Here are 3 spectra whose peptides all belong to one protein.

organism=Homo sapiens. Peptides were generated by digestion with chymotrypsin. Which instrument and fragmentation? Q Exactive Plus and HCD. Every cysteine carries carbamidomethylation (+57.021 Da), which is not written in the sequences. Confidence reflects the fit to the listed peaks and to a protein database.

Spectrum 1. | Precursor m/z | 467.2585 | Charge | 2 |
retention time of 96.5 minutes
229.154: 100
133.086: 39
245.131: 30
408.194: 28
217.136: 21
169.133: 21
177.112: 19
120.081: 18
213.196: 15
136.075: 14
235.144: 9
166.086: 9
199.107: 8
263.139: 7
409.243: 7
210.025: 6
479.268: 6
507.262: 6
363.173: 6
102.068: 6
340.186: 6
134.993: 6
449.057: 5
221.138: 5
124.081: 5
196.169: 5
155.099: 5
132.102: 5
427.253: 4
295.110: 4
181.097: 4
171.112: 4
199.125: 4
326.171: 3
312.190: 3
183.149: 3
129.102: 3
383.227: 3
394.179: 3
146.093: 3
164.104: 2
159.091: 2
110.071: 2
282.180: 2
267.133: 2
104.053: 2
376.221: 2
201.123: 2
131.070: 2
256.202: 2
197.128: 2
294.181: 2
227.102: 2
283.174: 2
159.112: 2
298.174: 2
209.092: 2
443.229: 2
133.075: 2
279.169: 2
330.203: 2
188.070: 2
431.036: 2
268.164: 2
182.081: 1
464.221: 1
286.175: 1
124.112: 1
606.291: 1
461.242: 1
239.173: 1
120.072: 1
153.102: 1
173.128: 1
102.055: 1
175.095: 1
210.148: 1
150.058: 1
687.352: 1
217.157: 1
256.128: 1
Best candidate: LMYVPTPL, near certain
Fragment annotation: y2 = 229.154, b2 = 245.131, b3 = 408.194, a2 = 217.136, int. VP-CO = 169.133, immonium Y = 136.075, int. YV-CO = 235.144, int. PT = 199.107, int. YV = 263.139, y4-H2O = 409.243, a4 = 479.268, b4 = 507.262, y1 = 132.102, y4 = 427.253, int. MY = 295.110, int. PT-H2O = 181.097, int. PT-CO = 171.112, y3-H2O = 312.190, int. MYV = 394.179, immonium M = 104.053, int. VP = 197.128, int. VPT = 298.174, y3 = 330.203, b6-H2O = 687.352

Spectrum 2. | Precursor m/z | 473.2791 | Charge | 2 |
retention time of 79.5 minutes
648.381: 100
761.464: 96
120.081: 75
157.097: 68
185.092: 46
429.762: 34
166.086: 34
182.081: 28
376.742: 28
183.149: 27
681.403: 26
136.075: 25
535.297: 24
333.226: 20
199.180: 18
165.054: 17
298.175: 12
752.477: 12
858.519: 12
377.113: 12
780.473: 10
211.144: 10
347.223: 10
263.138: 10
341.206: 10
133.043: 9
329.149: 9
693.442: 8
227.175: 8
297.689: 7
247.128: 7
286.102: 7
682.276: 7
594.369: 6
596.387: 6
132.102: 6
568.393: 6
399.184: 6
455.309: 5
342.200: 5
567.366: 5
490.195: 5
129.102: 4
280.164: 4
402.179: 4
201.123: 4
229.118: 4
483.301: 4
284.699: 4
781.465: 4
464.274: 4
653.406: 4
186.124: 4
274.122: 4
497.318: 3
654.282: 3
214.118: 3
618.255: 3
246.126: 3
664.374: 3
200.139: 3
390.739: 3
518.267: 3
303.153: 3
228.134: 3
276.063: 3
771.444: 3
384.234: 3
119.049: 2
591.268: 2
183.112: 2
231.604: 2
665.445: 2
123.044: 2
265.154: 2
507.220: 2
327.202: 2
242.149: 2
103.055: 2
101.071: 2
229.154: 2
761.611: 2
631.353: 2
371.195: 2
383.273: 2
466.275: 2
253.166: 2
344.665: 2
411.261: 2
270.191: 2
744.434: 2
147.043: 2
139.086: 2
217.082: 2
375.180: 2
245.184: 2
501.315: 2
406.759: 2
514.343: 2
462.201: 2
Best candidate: SPILRNVF, near certain
Fragment annotation: y5 = 648.381, y6 = 761.464, immonium F = 120.081, a2 = 157.097, b2 = 185.092, y7++ = 429.762, y1 = 166.086, int. PI-CO = 183.149, b6 = 681.403, y4 = 535.297, int. IL-CO = 199.180, b3 = 298.175, a7 = 752.477, y7 = 858.519, b7 = 780.473, int. PI = 211.144, b6++ = 341.206, int. PILRNV = 693.442, int. IL = 227.175, int. PILRN = 594.369, b5 = 567.366, b3-H2O = 280.164, int. LRNV = 483.301, p-H2O++ = 464.274, a6 = 653.406, int. NV-CO = 186.124, int. ILRN = 497.318, int. NV = 214.118, b6-NH3 = 664.374, b7++ = 390.739, y4-NH3 = 518.267, int. LRN = 384.234, y2 = 265.154, y5-NH3 = 631.353, int. ILR = 383.273, b4 = 411.261, int. LR = 270.191, y6-NH3 = 744.434

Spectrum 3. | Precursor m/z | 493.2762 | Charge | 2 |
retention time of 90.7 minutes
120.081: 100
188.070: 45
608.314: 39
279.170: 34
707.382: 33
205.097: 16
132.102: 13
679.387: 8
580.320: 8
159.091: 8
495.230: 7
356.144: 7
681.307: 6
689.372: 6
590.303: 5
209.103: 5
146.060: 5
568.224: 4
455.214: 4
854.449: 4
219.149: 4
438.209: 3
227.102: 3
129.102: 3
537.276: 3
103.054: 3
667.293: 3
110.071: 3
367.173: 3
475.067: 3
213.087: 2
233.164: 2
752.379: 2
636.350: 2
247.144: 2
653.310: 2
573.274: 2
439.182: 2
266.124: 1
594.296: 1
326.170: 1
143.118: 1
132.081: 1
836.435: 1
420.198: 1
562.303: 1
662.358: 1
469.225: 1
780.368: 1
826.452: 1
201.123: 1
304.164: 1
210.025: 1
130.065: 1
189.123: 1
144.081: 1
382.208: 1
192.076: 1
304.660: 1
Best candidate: AHGTAGLVFL, near certain
Fragment annotation: immonium F = 120.081, b7 = 608.314, y2 = 279.170, b8 = 707.382, y1 = 132.102, a8 = 679.387, a7 = 580.320, b6 = 495.230, b8-H2O = 689.372, b7-H2O = 590.303, b2 = 209.103, b9 = 854.449, int. VF-CO = 219.149, b5 = 438.209, immonium H = 110.071, b4 = 367.173, int. VF = 247.144, b3 = 266.124, b9-H2O = 836.435, b5-H2O = 420.198, a9 = 826.452, b7++ = 304.660

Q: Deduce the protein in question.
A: Heme A synthase COX15 (COX15, Q7KZN9).

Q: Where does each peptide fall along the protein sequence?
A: AHGTAGLVFL (264-273), SPILRNVF (309-316), LMYVPTPL (376-383).

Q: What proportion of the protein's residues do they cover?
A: covered=26; length=410 residues; coverage=6%